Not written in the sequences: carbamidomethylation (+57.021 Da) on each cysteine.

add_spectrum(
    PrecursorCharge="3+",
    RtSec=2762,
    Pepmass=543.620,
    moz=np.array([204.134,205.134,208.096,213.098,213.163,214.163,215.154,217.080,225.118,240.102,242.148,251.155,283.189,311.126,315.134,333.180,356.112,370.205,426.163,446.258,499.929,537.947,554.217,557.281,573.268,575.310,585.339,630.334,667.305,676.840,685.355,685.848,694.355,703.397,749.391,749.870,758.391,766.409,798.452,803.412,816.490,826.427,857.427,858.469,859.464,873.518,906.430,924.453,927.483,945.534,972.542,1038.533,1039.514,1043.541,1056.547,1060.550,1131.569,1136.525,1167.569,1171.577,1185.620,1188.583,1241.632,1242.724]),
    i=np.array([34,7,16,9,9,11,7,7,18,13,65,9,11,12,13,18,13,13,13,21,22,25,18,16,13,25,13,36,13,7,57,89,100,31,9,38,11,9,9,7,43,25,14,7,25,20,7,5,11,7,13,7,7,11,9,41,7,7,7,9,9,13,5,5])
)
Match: LQQAQDEIKELEGK
Confidence: 99%
Other candidates: none found
Elemental formula: C69H117N19O26 | Bonds covered: 11 of 13 | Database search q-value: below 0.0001 | Precursor neutral mass: 1627.838 Da
What each peak is: y12^2 694.36, y12-NH3^2 685.85, b2 242.15, y12-H2O^2 685.36, y7 816.49, y9 1060.55, y13-NH3^2 749.87, y11^2 630.33, y2 204.13, y6 703.40, y5 575.31, precursor-NH3^3 537.95, y4 446.26, y3 333.18, b3 370.21, b6-NH3 667.31, y13^2 758.39, y9-NH3 1043.54, y13-H2O^2 749.39, y10-NH3 1171.58, y8 945.53, y11-H2O 1241.63

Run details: The sample was taken from Oncorhynchus mykiss. Experimental condition: material: posterior intestinal mucosa; treatment: Yersinia ruckeri biotype 2 (A7959-11) bath exposure; time: 3 days post exposure; extract: FASP tryptic digest. The proteins underwent trypsin digestion. Source instrument: TripleTOF 5600.